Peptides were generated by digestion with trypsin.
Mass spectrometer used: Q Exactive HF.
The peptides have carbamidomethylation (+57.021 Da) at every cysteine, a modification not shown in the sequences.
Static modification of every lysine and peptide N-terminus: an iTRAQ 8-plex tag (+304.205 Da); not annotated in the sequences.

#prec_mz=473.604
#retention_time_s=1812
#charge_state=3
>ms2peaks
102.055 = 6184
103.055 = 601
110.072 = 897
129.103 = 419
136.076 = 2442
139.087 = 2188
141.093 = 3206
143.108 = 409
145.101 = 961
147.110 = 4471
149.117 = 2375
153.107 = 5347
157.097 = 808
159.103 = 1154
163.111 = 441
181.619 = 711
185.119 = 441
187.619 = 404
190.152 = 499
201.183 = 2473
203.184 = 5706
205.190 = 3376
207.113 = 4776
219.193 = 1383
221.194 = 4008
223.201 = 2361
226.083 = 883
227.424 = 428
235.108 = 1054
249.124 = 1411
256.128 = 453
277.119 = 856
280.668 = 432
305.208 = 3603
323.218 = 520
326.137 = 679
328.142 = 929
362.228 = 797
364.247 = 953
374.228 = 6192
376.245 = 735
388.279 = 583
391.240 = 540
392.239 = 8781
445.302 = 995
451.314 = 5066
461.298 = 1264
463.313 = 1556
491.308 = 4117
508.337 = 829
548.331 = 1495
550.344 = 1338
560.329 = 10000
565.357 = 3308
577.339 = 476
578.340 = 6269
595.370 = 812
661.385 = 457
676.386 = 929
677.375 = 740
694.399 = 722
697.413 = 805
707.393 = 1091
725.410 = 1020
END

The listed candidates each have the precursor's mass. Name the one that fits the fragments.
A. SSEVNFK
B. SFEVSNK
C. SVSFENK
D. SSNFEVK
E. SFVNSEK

Best fit: C
The number of matched b and y ions is 3 for A, 3 for B, 7 for C, 2 for D and 2 for E.

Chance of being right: 99%
Annotated peaks:
* 102.055 = imm. E
* 305.208 = intact tag
* 364.247 = a1
* 392.239 = b1
* 451.314 = y1
* 463.313 = a2
* 491.308 = b2
* 548.331 = y2-NH3
* 550.344 = a3
* 560.329 = b3-H2O
* 565.357 = y2
* 578.340 = b3
* 676.386 = y3-H2O
* 677.375 = y3-NH3
* 694.399 = y3
* 697.413 = a4
* 707.393 = b4-H2O
* 725.410 = b4